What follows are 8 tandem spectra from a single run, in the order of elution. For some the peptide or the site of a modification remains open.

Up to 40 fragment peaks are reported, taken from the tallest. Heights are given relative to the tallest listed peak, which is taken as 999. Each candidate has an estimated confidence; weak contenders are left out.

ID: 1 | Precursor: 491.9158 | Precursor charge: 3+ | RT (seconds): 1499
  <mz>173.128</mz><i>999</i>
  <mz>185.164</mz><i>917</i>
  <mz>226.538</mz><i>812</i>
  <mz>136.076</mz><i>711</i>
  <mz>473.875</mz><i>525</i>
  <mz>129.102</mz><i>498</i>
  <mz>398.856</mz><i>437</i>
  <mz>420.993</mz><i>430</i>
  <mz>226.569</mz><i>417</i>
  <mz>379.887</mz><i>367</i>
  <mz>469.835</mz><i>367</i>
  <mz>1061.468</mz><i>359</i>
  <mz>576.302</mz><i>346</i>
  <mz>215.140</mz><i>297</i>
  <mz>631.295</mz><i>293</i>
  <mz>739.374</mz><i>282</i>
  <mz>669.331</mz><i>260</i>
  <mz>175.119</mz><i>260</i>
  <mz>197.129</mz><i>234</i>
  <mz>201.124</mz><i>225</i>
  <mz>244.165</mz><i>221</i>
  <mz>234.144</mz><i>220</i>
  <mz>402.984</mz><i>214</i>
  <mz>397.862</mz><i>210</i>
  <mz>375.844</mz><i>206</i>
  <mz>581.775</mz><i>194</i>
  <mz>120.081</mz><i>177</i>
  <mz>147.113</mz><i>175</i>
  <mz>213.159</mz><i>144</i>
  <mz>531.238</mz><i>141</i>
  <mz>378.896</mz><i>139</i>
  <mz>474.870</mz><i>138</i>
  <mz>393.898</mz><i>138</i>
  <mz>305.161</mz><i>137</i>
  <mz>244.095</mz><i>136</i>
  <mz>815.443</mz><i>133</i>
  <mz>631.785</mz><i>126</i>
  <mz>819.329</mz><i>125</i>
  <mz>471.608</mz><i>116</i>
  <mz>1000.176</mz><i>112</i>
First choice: VISIDNYHNSSPK, 0.90
Mass error: -0.3 ppm
Peak identities: 129.102 = y1-H2O, 136.076 = immonium Y, 147.113 = y1, 185.164 = a2, 213.159 = b2, 244.165 = y2, 531.238 = y9^2+, 631.295 = y11^2+, 669.331 = y6, 1061.468 = y9

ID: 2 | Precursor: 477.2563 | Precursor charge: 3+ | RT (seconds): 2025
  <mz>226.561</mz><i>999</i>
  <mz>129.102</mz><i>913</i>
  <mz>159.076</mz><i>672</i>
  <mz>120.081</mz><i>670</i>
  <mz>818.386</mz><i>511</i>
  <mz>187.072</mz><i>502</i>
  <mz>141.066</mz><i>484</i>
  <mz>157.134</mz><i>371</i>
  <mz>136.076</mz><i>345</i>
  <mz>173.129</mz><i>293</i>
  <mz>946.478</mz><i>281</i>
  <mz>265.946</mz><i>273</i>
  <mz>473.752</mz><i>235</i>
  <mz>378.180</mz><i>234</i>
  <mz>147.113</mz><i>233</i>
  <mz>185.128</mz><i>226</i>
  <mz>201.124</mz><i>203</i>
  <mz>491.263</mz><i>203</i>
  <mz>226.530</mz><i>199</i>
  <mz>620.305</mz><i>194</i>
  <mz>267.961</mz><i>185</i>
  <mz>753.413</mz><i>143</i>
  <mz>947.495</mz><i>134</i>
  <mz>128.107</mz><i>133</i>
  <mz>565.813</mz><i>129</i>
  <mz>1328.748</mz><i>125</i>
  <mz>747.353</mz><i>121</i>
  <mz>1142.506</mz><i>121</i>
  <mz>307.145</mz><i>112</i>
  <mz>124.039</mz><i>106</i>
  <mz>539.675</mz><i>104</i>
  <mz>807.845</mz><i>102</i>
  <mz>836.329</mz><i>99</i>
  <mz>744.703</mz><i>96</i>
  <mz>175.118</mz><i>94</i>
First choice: GELAIKADELNEK, 0.99
Mass error: +0.7 ppm
Peak identities: 129.102 = y1-H2O, 147.113 = y1, 159.076 = a2, 187.072 = b2, 473.752 = y8^2+, 565.813 = y10^2+, 747.353 = y6, 818.386 = y7, 946.478 = y8

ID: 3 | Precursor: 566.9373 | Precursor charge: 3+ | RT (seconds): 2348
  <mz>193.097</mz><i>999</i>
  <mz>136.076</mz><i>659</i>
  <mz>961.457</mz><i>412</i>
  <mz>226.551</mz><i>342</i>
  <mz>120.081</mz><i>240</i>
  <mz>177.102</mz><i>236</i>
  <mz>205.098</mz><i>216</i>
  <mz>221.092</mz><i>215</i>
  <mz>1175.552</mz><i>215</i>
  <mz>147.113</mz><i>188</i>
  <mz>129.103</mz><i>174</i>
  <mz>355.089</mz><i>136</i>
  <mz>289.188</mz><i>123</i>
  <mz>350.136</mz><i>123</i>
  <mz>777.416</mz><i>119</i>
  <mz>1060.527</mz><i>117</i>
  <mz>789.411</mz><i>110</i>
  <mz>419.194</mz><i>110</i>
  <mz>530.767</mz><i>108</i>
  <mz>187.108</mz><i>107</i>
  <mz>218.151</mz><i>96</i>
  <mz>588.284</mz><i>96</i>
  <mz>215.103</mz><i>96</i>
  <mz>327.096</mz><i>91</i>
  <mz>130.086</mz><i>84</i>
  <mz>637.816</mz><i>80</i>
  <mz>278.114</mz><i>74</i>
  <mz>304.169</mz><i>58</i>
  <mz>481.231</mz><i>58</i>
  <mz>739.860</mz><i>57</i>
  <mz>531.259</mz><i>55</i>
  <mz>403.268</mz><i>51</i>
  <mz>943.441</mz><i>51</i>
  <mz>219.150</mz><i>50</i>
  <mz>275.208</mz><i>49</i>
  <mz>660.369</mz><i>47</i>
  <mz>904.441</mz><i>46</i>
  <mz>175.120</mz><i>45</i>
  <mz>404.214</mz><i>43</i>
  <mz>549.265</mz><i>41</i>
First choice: GYGFVDVGDEEQQKK, 0.99
Mass error: +0.2 ppm
Peak identities: 120.081 = immonium F, 129.103 = y1-H2O, 130.086 = y1-NH3, 136.076 = immonium Y, 147.113 = y1, 177.102 = int. GF-CO, 187.108 = int. VD-CO, 193.097 = a2, 205.098 = int. GF, 215.103 = int. VD, 221.092 = b2, 275.208 = y2, 278.114 = b3, 403.268 = y3, 419.194 = int. GFVD, 481.231 = y8^2+, 530.767 = y9^2+, 588.284 = y10^2+, 637.816 = y11^2+, 660.369 = y5, 739.860 = y13^2+, 789.411 = y6, 904.441 = y7, 943.441 = y8-H2O, 961.457 = y8, 1060.527 = y9, 1175.552 = y10

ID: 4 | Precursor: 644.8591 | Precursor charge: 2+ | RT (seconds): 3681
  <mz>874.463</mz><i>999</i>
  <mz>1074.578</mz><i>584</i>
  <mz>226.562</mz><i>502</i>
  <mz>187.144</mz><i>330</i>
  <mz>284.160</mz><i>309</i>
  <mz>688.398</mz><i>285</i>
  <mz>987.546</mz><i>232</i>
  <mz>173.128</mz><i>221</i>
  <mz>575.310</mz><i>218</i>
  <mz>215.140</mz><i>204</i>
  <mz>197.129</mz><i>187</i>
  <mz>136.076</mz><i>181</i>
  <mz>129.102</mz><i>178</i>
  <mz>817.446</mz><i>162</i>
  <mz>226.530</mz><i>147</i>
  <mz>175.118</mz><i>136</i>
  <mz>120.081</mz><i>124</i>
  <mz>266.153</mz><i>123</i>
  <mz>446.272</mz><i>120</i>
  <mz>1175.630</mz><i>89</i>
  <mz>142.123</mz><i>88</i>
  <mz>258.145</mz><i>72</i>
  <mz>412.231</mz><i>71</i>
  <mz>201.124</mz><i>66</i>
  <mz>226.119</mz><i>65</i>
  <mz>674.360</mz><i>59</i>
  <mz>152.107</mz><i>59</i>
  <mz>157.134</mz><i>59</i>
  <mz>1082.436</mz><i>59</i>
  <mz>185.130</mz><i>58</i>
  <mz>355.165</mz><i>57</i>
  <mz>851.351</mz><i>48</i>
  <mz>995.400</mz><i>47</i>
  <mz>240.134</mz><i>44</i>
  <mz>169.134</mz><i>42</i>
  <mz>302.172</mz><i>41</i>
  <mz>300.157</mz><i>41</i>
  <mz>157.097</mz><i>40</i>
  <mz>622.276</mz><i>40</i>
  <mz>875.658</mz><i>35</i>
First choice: LTSLGDIETAIR, 0.99
Mass error: +0.2 ppm
Peak identities: 157.134 = int. AI-CO, 173.128 = int. SL-CO, 175.118 = y1, 185.130 = int. AI, 187.144 = a2, 197.129 = b2-H2O, 201.124 = int. SL, 215.140 = b2, 240.134 = int. SLG-H2O, 258.145 = int. SLG, 284.160 = b3-H2O, 302.172 = b3, 817.446 = y7, 874.463 = y8, 987.546 = y9, 1074.578 = y10, 1175.630 = y11

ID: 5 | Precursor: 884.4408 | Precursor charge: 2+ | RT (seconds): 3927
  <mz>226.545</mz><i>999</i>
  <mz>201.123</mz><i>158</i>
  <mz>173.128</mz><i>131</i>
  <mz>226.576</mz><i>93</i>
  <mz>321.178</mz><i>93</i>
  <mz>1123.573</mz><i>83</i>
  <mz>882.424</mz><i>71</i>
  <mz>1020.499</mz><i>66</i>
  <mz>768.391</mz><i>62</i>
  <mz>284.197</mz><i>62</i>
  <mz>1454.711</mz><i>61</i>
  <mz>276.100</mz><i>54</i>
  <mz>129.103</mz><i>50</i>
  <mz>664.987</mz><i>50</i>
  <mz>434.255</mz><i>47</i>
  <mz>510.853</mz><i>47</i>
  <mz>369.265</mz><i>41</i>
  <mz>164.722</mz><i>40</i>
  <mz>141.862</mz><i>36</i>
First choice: SLLDSELQNGNYISSK, 0.90
Mass error: -0.9 ppm
Peak identities: 129.103 = y1-H2O, 173.128 = a2, 201.123 = b2, 321.178 = y3, 434.255 = y4, 768.391 = y7, 882.424 = y8, 1123.573 = y10

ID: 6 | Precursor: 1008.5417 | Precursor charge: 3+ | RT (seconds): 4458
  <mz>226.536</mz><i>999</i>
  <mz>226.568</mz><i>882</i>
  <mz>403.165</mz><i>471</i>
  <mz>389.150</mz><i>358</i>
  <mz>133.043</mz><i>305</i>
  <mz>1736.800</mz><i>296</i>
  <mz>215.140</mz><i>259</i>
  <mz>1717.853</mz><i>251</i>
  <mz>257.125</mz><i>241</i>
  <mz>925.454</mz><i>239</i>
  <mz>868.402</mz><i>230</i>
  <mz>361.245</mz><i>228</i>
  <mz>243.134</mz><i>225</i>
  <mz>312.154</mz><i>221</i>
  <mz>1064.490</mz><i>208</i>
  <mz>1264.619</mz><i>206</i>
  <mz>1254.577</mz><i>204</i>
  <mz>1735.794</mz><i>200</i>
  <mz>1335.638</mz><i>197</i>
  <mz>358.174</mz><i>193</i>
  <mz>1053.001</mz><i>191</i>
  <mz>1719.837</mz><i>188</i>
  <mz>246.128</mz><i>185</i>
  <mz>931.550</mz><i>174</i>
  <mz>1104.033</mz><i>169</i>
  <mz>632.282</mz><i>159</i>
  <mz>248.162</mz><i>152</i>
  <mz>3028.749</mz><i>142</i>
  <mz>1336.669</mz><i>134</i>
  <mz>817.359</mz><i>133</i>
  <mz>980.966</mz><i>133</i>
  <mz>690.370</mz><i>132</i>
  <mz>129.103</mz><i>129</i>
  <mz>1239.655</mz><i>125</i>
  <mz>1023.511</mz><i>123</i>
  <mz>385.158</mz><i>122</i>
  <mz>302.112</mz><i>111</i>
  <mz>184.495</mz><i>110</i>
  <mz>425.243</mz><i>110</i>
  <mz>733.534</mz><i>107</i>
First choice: GTVAALKPSPALTVPENITVSEASQLC[+57.0215]AAK, 0.60; or another sequence or form, 0.40
Peak identities: 129.103 = y1-H2O, 133.043 = immonium C(cam), 690.370 = y6, 1064.490 = y10, 1264.619 = y12, 1717.853 = y16

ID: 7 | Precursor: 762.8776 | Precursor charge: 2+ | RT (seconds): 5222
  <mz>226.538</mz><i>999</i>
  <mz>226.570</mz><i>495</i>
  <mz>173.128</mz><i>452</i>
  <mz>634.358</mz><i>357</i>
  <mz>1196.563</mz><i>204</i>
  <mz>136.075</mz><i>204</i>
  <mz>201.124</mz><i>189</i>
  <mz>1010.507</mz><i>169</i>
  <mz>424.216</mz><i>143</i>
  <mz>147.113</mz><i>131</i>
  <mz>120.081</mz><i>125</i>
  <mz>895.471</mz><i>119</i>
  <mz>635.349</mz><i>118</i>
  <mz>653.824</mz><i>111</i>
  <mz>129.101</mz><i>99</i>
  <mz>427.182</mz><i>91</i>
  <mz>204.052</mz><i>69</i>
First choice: SLQWDFNPLNYK, 0.99
Mass error: -0.2 ppm
Peak identities: 120.081 = immonium F, 129.101 = y1-H2O, 136.075 = immonium Y, 147.113 = y1, 173.128 = a2, 201.124 = b2, 424.216 = y3, 634.358 = y5, 895.471 = y7, 1010.507 = y8

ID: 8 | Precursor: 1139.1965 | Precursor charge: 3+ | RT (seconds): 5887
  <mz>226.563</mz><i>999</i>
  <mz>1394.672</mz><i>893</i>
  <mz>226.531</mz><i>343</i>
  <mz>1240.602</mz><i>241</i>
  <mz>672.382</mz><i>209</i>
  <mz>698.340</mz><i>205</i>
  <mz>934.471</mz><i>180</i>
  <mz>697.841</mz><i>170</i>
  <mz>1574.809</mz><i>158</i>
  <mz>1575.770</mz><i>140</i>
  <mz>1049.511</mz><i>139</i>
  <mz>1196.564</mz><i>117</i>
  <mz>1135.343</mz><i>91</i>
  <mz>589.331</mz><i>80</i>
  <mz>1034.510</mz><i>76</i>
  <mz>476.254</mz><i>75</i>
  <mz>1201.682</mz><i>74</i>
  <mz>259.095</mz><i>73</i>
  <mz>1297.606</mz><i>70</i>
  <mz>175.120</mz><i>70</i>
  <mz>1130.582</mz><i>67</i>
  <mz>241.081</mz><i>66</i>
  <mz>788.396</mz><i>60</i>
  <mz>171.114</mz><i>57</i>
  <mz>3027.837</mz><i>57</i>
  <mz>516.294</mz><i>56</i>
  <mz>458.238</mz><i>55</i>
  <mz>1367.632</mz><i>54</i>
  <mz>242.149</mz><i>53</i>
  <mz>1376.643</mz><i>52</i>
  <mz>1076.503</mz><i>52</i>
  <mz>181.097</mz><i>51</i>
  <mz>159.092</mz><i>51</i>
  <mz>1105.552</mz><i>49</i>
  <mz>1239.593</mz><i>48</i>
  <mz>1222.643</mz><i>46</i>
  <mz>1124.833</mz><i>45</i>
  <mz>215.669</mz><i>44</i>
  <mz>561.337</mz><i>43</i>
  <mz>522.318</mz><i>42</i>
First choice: AGISFISTEQAC[+57.0215]ANAEEEIPTFDFDGVQAAAR, 0.90
Mass error: +0.1 ppm
Peak identities: 171.114 = int. GI, 175.120 = y1, 241.081 = int. EE-H2O, 242.149 = b3, 259.095 = int. EE, 458.238 = b5-H2O, 476.254 = b5, 516.294 = y5, 561.337 = a6, 589.331 = b6, 672.382 = y7, 697.841 = y13^2+, 698.340 = y13^2+ isotope, 934.471 = y9, 1034.510 = b10, 1049.511 = y10, 1105.552 = b11, 1196.564 = y11, 1297.606 = y12, 1376.643 = y13-H2O, 1394.672 = y13

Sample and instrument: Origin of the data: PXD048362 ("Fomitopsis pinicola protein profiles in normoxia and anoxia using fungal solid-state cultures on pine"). The origin of the sample is Fomitopsis pinicola. The digestion used trypsin. Data acquired on Orbitrap Exploris 480.